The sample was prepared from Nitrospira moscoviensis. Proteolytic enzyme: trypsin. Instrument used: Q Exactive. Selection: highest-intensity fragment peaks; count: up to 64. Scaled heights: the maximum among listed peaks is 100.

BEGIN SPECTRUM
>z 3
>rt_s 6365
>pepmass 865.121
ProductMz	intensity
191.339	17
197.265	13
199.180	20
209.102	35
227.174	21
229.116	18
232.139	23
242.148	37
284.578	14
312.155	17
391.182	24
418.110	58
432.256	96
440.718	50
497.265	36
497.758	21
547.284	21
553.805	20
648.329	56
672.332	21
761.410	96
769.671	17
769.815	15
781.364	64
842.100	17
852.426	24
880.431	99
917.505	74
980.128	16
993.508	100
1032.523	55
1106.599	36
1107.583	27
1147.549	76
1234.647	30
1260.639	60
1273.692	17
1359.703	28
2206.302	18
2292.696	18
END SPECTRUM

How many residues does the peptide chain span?
24 amino acid residues.

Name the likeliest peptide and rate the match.
AHPDVFNVLLQVLDDGVLTDSLGR
Estimated confidence: 99%

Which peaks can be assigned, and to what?
232.139 → y2
432.256 → y4
547.284 → y5
648.329 → y6
761.410 → y7
917.505 → y9
1032.523 → y10
1147.549 → y11
1260.639 → y12
1359.703 → y13
209.102 → b2
781.364 → b7
391.182 → b7(2+)
880.431 → b8
440.718 → b8(2+)
993.508 → b9
497.265 → b9(2+)
1106.599 → b10
553.805 → b10(2+)
1234.647 → b11
199.180 → internal LL-CO
227.174 → internal LL
229.116 → internal LD
242.148 → internal LQ
312.155 → internal PDV
672.332 → internal PDVFNV

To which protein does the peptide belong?
Negative regulator of genetic competence ClpC/MecB (clpC, A0A0K2GD33), residues 619 to 642.

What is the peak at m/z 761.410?
That peak, m/z 761.410, is y7: the last 7 residues (LTDSLGR), charge 1+.